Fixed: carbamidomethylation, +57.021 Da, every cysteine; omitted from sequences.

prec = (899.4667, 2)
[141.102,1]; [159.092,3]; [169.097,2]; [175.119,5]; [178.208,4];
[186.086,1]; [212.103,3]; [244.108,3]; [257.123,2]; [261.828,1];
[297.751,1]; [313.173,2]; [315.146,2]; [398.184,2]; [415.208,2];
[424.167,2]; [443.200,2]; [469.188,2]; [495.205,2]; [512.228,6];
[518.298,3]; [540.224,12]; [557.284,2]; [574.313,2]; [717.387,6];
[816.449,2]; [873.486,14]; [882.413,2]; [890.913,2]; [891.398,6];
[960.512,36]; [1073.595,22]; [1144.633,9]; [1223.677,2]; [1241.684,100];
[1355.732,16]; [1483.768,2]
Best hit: WGAGANPALSGVAQTLER, 0.99
Mods: none
Mass error: +1.1 ppm
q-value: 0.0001
Source protein: non-specific serine/threonine protein kinase (LOC113498229, A0A7E5W023)
Residues: 3072-3089
Organism: Trichoplusia ni
Stretches of unproven order: W1-G2, G4-A5, A13-Q14, T15-E17
Peaks accounted for:
* 1241.684 = y12
* 960.512 = y9
* 1073.595 = y10
* 1355.732 = y13
* 873.486 = y8
* 540.224 = b6-NH3
* 1144.633 = y11
* 717.387 = y6
* 175.119 = y1
* 518.298 = y4
* 212.103 = internal NP
* 244.108 = b2
* 159.092 = Imm-W
* 443.200 = b5
* 415.208 = a5
* 816.449 = y7
* 1223.677 = y12-H2O
* 315.146 = b3
* 257.123 = internal GAGA
* 169.097 = internal PA
* 1483.768 = y15
* 186.086 = internal AN
* 141.102 = internal PA-CO

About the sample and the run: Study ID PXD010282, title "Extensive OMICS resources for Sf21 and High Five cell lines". Organisms in this study: Spodoptera frugiperda and Trichoplusia ni. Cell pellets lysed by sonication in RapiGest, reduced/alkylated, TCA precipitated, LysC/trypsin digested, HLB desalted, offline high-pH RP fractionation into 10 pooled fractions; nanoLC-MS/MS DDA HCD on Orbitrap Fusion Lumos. Experimental condition: strain: High Five; material: cells; extract: tryptic peptides, high pH reversed-phase prefractionated; method: MaxQuant Andromeda peak list, HCD FTMS. Proteins were subjected to digestion with trypsin. The peak lists were processed by MaxQuant, which moves fragments of known charge to their 1+ m/z.